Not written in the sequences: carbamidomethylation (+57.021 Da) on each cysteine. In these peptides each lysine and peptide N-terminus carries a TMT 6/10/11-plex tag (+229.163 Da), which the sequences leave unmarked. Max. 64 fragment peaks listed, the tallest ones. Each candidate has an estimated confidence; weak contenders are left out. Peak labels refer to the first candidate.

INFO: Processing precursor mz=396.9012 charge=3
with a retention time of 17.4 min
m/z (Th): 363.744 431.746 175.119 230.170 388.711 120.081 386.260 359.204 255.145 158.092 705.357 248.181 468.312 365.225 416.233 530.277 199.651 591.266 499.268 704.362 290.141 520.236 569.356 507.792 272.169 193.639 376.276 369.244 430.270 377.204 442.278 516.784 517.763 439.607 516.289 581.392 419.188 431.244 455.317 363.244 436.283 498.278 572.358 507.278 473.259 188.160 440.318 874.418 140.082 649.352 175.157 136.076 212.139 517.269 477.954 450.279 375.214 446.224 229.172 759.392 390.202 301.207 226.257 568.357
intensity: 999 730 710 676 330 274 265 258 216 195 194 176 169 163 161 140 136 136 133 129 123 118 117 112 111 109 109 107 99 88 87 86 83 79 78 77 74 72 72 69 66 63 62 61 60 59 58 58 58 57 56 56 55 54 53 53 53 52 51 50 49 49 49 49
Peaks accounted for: 175.119 -> y1; 419.188 -> y3; 520.236 -> y4; 704.362 -> y6; 193.639 -> b1++; 450.279 -> b6++; 507.792 -> b7++; 158.092 -> y1-NH3; 468.312 -> b2-NH3; 581.392 -> b3-NH3; 230.170 -> intact tag
Best match: RVLATEDR
Confidence: 99%
Modifications: only the fixed ones
Molecular formula: C47[13C]4H90N15[15N]O16
Intensity explained: 26%
Bond coverage: 6 of 7
Protein: Ras-related protein Rab-9A (RAB9A, P51151)
Protein positions: 171-178
Observed mass: 1187.682 Da

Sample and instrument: This sample is of Homo sapiens origin. Experimental condition: strain: SaOS-2; material: osteosarcoma cells; tmt mix: MST4 overexpression and empty vector control, three replicates each. Peptides were produced with trypsin as the protease. MS2 spectra: HCD, acquired on Orbitrap Fusion.